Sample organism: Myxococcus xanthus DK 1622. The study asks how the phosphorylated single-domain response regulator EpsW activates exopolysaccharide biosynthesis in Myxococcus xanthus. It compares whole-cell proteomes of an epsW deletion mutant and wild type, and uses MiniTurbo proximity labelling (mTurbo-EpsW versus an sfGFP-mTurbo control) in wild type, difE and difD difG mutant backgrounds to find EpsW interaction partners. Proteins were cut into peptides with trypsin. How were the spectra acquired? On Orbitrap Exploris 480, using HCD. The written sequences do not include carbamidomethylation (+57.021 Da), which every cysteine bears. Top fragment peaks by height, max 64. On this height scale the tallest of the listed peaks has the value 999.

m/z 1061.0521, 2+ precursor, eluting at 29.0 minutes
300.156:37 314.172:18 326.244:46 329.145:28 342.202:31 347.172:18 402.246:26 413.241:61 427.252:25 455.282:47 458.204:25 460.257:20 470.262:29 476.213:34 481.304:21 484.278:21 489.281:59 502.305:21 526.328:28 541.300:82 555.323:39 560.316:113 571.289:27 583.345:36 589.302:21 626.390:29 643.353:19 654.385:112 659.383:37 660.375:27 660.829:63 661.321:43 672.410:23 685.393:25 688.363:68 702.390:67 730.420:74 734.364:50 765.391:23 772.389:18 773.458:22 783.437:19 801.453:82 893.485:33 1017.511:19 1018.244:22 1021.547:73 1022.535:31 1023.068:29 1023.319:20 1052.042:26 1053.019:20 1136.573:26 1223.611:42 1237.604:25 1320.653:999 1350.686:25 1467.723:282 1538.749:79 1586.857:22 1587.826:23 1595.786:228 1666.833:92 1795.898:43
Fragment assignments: 402.25 is y3 +QVR, 489.28 is y4 +S, 560.32 is y5 +A, 659.38 is y6 +V, 730.42 is y7 +A, 893.49 is y8 +Y, 1021.55 is y9 +Q, 1136.57 is y10 +D, 1223.61 is y11 +S, 1320.65 is y12 +P, 660.83 is y12++, 1467.72 is y13 +F, 734.36 is y13++, 1538.75 is y14 +A, 1595.79 is y15 +G, 1666.83 is y16 +A, 326.24 is b3 +ILV, 455.28 is b4 +E, 526.33 is b5 +A, 583.35 is b6 +G, 654.39 is b7 +A, 801.45 is b8 +F, 783.44 is b8-H2O, 626.39 is a7, 773.46 is a8, 1052.04 is p-H2O++, 300.16 is internal VEA, 329.15 is internal EAGA, 342.20 is internal LVE, 347.17 is internal AGAF, 413.24 is internal LVEA
Best candidate: ILVEAGAFPSDQYAVASQVR 0.99
PTMs: none; Monoisotopic mass: 2120.0902 Da; Mass error: -0.3 ppm; Backbone bonds with an ion: 15 of 19; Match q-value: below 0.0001; Source protein: Kynureninase (kynU, Q1DDU5); Location: 131-150; Protein's organism: Myxococcus xanthus; Precursor neutral mass: 2120.090 Da